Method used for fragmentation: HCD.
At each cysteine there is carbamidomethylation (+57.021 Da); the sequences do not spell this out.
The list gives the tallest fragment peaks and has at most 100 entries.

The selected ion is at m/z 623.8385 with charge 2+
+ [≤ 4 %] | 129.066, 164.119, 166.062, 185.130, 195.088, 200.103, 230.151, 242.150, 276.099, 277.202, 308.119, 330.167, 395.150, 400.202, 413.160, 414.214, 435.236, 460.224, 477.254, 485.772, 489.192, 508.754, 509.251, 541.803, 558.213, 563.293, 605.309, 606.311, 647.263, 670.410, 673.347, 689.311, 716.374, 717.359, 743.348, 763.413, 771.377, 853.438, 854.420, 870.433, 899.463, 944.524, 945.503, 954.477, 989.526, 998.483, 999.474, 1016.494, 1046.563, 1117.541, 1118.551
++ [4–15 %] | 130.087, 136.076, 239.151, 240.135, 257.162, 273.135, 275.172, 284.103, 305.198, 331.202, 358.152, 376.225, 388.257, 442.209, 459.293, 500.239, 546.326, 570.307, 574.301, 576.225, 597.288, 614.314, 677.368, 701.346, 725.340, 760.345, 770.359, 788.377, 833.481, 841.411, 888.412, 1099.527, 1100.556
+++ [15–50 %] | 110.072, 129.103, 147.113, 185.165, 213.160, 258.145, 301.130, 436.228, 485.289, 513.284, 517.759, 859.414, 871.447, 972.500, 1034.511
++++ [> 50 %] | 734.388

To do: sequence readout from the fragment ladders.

The precursor ion at m/z 623.8385 carries charge 2+, so its neutral mass is 1245.662 Da.

y series, C-terminal residue first, counted from water plus a proton (19.018):
y1 147.113: +128.095 = K
y2 275.172: +128.059 = Q
y3 388.257: +113.085 = L/I
y4 459.293: +71.036 = A
y5 546.326: +87.033 = S
y6 677.368: +131.042 = M
y7 734.388: +57.020 = G
y8 871.447: +137.059 = H
y9 1034.511: +163.064 = Y
Final y -> MH+: 212.16 = a gap (could be L/I + V, in either order)

b-ion series, N-terminus onward, starting at 1.007 (a proton):
b2 213.160: +212.153 = a gap (could be L/I + V, in either order)
b3 376.225: +163.065 = Y
b4 513.284: +137.059 = H
b5 570.307: +57.023 = G
b6 701.346: +131.039 = M
b7 788.377: +87.031 = S
b8 859.414: +71.037 = A
b9 972.500: +113.086 = L/I
b10 1100.556: +128.056 = Q
Going from the last b ion to the whole peptide (MH+ minus water): 128.10 = K

These singly charged ions give only part of the sequence: (212.153 Da)YHGMSALQK. Mass does not tell L from I, so L stands for either.

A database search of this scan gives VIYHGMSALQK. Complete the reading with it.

The gap of 212.153 is VI, calculated 212.152.
Calculated mass 1245.654 Da; observed 1245.662 Da.

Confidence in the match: highly likely, 90%
Annotated peaks: Imm-H 110.072 | y1-18 129.103 | y1-17 130.087 | Imm-Y 136.076 | y1 147.113 | internal AL 185.130 | a2 185.165 | internal HG 195.088 | b2 213.160 | internal LQ 242.150 | y2-18 257.162 | y2-17 258.145 | internal YH-28 273.135 | y2 275.172 | internal GMS 276.099 | internal YH 301.130 | internal YHG 358.152 | b3 376.225 | y3 388.257 | internal HGMS 413.160 | internal IYH 414.214 | y8^2+ 436.228 | y4 459.293 | a4 485.289 | internal YHGM 489.192 | y9-18^2+ 508.754 | y9-17^2+ 509.251 | b4 513.284 | y9^2+ 517.759 | y5 546.326 | b5 570.307 | y10^2+ 574.301 | a6 673.347 | y6 677.368 | b6 701.346 | y7-18 716.374 | y7-17 717.359 | y7 734.388 | b7 788.377 | b8-18 841.411 | y8-18 853.438 | y8-17 854.420 | b8 859.414 | y8 871.447 | b9 972.500 | y9-18 1016.494 | y9 1034.511 | b10 1100.556